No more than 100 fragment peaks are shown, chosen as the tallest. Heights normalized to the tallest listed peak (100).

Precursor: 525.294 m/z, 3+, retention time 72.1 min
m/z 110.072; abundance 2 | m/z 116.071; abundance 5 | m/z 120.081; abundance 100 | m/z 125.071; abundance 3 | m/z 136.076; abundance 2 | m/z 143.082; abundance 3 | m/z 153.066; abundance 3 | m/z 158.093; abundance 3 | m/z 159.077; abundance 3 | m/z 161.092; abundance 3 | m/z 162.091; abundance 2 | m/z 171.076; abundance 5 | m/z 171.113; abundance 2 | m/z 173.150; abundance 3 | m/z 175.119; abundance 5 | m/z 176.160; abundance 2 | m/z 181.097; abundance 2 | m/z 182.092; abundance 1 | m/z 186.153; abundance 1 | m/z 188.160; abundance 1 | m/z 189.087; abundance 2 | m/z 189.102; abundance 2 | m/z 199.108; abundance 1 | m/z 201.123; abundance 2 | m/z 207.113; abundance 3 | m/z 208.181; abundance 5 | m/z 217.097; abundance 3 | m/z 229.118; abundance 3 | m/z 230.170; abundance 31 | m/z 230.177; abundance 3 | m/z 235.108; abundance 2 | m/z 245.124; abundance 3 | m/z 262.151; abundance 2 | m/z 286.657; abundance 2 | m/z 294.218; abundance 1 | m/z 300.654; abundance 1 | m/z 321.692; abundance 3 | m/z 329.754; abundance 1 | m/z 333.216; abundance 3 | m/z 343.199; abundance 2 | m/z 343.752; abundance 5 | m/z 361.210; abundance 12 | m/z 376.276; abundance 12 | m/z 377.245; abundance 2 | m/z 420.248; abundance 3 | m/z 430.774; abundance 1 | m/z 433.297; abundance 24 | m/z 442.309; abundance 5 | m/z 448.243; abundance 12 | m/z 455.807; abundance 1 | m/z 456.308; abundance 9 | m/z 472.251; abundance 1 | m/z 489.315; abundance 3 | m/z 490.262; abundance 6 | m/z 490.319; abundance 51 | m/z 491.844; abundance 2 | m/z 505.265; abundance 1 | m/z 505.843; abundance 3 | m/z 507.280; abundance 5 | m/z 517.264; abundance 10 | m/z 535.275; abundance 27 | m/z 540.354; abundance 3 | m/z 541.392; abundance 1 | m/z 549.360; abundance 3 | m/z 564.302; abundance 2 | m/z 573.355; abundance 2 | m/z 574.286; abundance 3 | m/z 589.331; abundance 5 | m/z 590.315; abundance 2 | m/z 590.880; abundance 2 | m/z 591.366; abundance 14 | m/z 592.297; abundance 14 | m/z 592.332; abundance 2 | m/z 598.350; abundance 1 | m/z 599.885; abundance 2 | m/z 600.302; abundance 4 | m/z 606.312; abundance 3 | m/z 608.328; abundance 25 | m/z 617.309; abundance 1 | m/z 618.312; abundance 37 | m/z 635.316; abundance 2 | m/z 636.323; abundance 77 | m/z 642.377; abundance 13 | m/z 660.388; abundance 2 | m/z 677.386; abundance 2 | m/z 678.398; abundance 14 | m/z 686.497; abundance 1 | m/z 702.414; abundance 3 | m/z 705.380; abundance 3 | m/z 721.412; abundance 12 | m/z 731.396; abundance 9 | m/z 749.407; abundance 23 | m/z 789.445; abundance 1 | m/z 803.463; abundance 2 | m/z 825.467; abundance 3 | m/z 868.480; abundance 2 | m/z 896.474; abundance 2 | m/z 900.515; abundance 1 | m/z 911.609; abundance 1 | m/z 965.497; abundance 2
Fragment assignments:
immonium F: 120.08
b4+: 636.32
y3+: 490.32
b4-H2O+: 618.31
whole tag: 230.17
b3+: 535.28
a4+: 608.33
y2+: 433.30
b5+: 749.41
y4+: 591.37
y5+: 678.40
b2+: 448.24
a5+: 721.41
y1+: 376.28
b1+: 361.21
b3-H2O+: 517.26
b5-H2O+: 731.40
a3+: 507.28
internal ST-H2O: 171.08
a1+: 333.22
internal ST-CO: 161.09
internal FS-CO: 207.11
internal FS-H2O: 217.10
y6+: 825.47
internal TG: 159.08
a2+: 420.25
b6+: 896.47
b7-H2O+: 965.50
y4-H2O+: 573.36
a6+: 868.48
internal FS: 235.11
internal ST: 189.09
y5-H2O+: 660.39
Possible peptides: {"[TMT6plex]-MSSTIFSTGGK[TMT6plex]": 0.99}
Formula: C63[13C]8H118N14[15N]2O21S | Share of listed intensity explained: 74% | Bonds covered: 10 of 10 | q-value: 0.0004 | From protein: Serine/threonine-protein kinase PAK 2 (PAK2, Q13177) | Residues: 18-28 | Species: Homo sapiens | Order not shown by the fragments: none
Probable co-eluting peptide: [TMT6plex]-K[TMT6plex]VPQVSTPTLVEVSR (4+, m/z 525.32): y1+ 175.12, y2+ 262.15, y4+ 490.26, y5+ 589.33, b2+ 686.50, y6+ 702.41, y7+ 803.46, y8+ 900.52, b4+ 911.61

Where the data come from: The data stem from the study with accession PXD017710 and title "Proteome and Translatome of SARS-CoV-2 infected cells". Sample source (organism): Homo sapiens. Recorded for this sample: run type: fraction series; material: cells; fraction: 7. The proteins were cleaved with trypsin. The spectra come from Q Exactive HF, and fragmentation was by HCD.